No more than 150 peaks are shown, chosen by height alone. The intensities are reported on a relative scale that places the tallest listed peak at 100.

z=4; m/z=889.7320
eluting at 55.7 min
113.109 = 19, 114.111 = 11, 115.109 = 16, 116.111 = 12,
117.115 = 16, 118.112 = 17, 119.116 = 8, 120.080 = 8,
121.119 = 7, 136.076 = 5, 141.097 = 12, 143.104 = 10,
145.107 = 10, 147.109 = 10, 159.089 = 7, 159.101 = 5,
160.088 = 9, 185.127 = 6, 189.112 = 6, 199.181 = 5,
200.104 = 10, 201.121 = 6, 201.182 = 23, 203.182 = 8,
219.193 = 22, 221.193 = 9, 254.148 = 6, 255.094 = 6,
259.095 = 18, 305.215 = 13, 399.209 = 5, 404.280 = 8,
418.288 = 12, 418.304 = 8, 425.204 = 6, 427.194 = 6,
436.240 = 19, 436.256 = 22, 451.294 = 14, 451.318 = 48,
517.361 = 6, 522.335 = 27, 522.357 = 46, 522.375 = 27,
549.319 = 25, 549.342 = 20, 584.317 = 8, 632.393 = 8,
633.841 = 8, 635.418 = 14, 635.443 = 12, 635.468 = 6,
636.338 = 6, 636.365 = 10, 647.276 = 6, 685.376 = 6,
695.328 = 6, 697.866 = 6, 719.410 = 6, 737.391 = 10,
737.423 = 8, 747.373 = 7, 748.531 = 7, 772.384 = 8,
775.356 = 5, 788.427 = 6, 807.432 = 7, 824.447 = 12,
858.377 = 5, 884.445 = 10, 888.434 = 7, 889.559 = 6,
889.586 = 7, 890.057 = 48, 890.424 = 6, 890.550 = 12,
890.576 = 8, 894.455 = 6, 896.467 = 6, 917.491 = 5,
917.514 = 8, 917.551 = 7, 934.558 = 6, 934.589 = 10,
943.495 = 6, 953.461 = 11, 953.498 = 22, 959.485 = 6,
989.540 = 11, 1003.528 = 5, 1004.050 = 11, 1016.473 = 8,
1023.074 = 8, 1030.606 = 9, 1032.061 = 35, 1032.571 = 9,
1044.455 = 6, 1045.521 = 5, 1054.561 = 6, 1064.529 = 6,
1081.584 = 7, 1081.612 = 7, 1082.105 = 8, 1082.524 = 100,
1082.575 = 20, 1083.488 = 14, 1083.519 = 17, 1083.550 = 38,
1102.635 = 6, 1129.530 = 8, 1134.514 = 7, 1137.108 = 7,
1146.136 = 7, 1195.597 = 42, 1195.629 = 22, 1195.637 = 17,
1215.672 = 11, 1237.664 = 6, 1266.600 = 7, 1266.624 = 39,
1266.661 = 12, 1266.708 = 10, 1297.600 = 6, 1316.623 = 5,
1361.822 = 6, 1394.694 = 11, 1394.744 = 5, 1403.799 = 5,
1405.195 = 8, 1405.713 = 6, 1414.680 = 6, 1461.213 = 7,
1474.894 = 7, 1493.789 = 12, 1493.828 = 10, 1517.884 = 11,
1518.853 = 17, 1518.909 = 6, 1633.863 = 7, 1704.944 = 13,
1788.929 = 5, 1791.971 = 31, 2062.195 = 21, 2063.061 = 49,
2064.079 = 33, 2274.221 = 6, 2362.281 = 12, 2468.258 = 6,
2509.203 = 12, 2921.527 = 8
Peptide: [iTRAQ8plex]-MISTSEEIAQVGTISAN[Deamidated]GEREIGELIAK[iTRAQ8plex]
Probability correct: 0.85
Could also be: other [0.15]
Molecular formula: C138[13C]14H259N39[15N]2O53S
Share of listed intensity explained: 38%
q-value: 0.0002
Precursor neutral mass: 3554.899 Da
Stretches of unproven order: G12-I14, A16-N17, G18-E21, G23-E24
Matched peaks:
y1 451.318
y2 522.357
y3 635.443
y4 748.531
y6 934.589
y11 1518.853
y13 1704.944
y14 1791.971
y17(2+) 1032.061
y18(2+) 1081.612
b1 436.256
b2 549.342
b3 636.365
b4 737.423
b5 824.447
b6 953.498
b7 1082.524
b8 1195.629
b9 1266.661
b10 1394.694
b11 1493.789
b21 2509.203
b25 2921.527
b25(2+) 1461.213
y6-NH3 917.551
y17-H2O(2+) 1023.074
y19-NH3(2+) 1137.108
b4-H2O 719.410
b7-H2O 1064.529
b13-H2O 1633.863
tag ion 305.215
reporter 113.109
reporter 114.111
reporter 115.109
reporter 116.111
reporter 117.115
reporter 118.112
reporter 119.116
reporter 121.119
y17(2+)+i 1032.571
y18(2+)+i 1082.105
b7+i 1083.519

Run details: Organism of origin: Arachis hypogaea. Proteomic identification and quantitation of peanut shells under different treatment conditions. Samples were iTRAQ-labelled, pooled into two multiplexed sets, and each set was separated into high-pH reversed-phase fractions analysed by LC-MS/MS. Conditions of this sample: run type: fraction series; material: shell; extract: high-pH reversed-phase peptide fraction; itraq channels: mixed treatment conditions. enzyme=trypsin. Spectra were acquired on TripleTOF 5600.